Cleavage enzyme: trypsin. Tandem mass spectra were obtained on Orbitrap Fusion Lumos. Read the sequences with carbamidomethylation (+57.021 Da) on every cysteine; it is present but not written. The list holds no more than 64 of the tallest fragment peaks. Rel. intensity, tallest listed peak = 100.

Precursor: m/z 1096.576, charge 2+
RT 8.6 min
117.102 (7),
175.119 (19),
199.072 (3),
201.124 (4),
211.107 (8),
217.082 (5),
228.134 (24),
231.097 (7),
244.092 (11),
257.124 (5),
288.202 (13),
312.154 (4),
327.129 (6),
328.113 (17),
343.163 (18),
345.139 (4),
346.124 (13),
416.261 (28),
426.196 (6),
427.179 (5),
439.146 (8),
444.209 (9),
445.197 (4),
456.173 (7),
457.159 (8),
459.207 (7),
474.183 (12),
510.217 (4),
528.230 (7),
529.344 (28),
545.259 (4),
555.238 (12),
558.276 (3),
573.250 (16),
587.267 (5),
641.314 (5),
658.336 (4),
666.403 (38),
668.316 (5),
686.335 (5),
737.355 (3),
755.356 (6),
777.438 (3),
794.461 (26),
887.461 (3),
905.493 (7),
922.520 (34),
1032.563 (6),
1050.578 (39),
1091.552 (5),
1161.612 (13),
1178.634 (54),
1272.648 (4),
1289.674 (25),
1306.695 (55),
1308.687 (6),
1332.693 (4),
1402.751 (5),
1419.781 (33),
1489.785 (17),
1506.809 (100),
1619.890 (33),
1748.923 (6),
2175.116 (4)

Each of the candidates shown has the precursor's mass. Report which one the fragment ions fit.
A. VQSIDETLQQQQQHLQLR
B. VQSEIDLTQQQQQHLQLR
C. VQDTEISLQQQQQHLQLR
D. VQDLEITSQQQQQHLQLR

C; VQDTEISLQQQQQHLQLR. Totals of matched b and y ions: 12 for A, 13 for B, 19 for C and 12 for D.

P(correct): 0.99
Marked peaks: 175.119 (y1), 199.072 (int(DT-H2O)), 201.124 (int(IS)), 211.107 (b2-NH3), 217.082 (int(DT)), 228.134 (b2), 231.097 (int(TE)), 244.092 (int(QD)), 257.124 (int(QQ)), 288.202 (y2), 327.129 (int(QDT-H2O)), 328.113 (int(DTE-H2O)), 343.163 (b3), 345.139 (int(QDT)), 346.124 (int(DTE)), 416.261 (y3), 426.196 (b4-H2O), 427.179 (b4-NH3), 444.209 (b4), 459.207 (int(DTEI)), 474.183 (int(QDTE)), 529.344 (y4), 545.259 (a5), 555.238 (b5-H2O), 573.250 (b5), 658.336 (a6), 666.403 (y5), 686.335 (b6), 755.356 (b7-H2O), 777.438 (y6-NH3), 794.461 (y6), 905.493 (y7-NH3), 922.520 (y7), 1050.578 (y8), 1161.612 (y9-NH3), 1178.634 (y9), 1289.674 (y10-NH3), 1306.695 (y10), 1402.751 (y11-NH3), 1419.781 (y11), 1489.785 (y12-NH3), 1506.809 (y12), 1619.890 (y13), 1748.923 (y14)